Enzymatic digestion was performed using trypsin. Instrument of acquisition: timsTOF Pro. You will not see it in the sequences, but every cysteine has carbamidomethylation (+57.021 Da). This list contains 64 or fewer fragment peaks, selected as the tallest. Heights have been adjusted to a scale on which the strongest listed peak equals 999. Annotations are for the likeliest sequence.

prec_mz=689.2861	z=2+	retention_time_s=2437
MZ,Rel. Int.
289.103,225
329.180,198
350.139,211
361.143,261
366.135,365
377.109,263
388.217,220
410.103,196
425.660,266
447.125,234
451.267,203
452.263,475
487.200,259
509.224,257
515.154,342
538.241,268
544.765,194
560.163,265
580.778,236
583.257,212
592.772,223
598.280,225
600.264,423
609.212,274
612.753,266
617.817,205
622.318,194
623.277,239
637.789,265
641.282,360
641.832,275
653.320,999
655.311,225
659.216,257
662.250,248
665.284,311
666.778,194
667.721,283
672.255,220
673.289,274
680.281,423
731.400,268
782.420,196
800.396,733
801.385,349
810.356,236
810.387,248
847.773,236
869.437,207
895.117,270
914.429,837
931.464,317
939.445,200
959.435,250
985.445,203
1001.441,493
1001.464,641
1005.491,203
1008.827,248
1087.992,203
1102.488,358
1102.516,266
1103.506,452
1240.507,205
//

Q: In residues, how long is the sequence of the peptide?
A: Residue count: 11.

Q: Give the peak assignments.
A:
451.27,y3+
653.32,y5+
800.40,y6+
914.43,y7+
1001.46,y8+
1102.52,y9+
377.11,b3+
600.26,y10-H2O++
560.16,b5-H2O+
680.28,p-H2O++

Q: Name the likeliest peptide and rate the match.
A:
1. CDTSNFSDYIR (0.99)

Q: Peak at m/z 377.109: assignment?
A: The peak at m/z 377.109 belongs to b3+, i.e. the first 3 residues (CDT), charge 1+.

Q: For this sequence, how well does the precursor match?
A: Computed m/z 689.2906, giving -6.6 ppm error.

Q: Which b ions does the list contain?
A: b3.

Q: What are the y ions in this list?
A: y3, y5, y6, y7, y8 and y9.